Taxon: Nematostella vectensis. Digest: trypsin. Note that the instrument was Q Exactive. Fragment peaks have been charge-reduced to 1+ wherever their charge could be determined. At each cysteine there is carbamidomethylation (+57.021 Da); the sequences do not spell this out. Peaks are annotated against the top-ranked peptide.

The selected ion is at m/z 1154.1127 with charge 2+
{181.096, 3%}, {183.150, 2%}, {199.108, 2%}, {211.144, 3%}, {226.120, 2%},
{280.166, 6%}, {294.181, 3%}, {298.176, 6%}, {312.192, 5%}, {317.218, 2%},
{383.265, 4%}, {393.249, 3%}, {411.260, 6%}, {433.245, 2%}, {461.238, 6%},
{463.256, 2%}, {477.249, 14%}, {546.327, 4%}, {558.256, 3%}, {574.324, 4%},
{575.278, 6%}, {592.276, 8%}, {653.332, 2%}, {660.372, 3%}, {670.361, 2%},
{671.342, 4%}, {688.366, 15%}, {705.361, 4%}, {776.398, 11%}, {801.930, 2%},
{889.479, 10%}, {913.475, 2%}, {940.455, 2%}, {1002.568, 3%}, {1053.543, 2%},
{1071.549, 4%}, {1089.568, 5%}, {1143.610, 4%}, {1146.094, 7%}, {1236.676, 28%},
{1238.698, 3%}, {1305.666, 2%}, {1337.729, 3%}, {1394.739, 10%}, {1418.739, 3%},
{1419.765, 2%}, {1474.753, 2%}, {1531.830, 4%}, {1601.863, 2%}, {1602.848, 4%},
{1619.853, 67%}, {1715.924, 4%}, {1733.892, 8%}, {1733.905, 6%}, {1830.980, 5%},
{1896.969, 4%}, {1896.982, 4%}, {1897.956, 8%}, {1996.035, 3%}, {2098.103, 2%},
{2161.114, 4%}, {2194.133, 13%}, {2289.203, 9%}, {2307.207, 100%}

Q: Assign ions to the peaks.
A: y3+ +GIK at 317.218, y4+ +C at 477.249, y5+ +D at 592.276, y6+ +L at 705.361, y7+ +A at 776.398, y8+ +I at 889.479, y9+ +I at 1002.568, y11+ +PH at 1236.676, y12+ +T at 1337.729, y13+ +G at 1394.739, y15+ +PQ at 1619.853, y16+ +N at 1733.905, y17+ +Y at 1896.969, y18+ +V at 1996.035, y20+ +PT at 2194.133, b2+ +IP at 211.144, b3+ +T at 312.192, b4+ +V at 411.260, b5+ +Y at 574.324, b6+ +N at 688.366, b8+ +PQ at 913.475, b10+ +GT at 1071.549, b12+ +PH at 1305.666, b12++ at 653.332, b13+ +I at 1418.739, b14+ +I at 1531.830, b15+ +A at 1602.848, b15++ at 801.930, b17+ +LD at 1830.980, b20+ +CGI at 2161.114, y15-H2O+ at 1601.863, b3-H2O+ at 294.181, b4-H2O+ at 393.249, b6-H2O+ at 670.361, b6-NH3+ at 671.342, b10-H2O+ at 1053.543, a2+ at 183.150, a4+ at 383.265, a5+ at 546.327, a6+ at 660.372, precursor+ at 2307.207, int(PT-H2O) at 181.096, int(PT) at 199.108, int(PQ) at 226.120, int(PTV-H2O) at 280.166, int(PTV) at 298.176, int(PTVY) at 461.238, int(PTVYN) at 575.278, y17+ 13C at 1897.956

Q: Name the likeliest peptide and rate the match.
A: IPTVYNPQGTPHIIALDCGIK
Certainty: 99%

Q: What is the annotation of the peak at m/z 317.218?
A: m/z 317.218, ion y3+, the last 3 residues (GIK), charge 1+.

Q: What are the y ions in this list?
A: y3, y4, y5, y6, y7, y8, y9, y11, y12, y13, y15, y16, y17, y18 and y20.